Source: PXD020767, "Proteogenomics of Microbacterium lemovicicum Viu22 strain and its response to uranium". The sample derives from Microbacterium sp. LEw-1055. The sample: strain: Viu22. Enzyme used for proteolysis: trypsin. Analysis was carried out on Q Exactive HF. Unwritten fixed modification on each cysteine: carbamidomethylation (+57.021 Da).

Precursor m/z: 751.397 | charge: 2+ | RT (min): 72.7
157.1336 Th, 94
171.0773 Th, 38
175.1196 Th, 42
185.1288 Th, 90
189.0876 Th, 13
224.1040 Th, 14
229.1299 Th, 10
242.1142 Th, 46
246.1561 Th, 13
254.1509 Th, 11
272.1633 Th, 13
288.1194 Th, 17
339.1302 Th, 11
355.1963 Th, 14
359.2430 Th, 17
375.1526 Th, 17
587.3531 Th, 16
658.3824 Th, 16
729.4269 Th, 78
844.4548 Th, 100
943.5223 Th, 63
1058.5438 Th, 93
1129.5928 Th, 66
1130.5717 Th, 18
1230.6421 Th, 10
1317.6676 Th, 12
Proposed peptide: LASTADVDAAVEIAR
Est. probability: 99%
Modified residues: none; Molecular formula: C63H108N18O24; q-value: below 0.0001; Stretches of unproven order: L1-A2, V11-E12
Explained peaks: {"a2": 157.1336, "int(ST-H2O)": 171.0773, "y1": 175.1196, "b2": 185.1288, "int(ST)": 189.0876, "y2-NH3": 229.1299, "y2": 246.1561, "b3-H2O": 254.1509, "b3": 272.1633, "int(TAD)": 288.1194, "b4-H2O": 355.1963, "y3": 359.2430, "int(STAD)": 375.1526, "y5": 587.3531, "y6": 658.3824, "y7": 729.4269, "y8": 844.4548, "y9": 943.5223, "y10": 1058.5438, "y11": 1129.5928, "y12": 1230.6421, "y13": 1317.6676}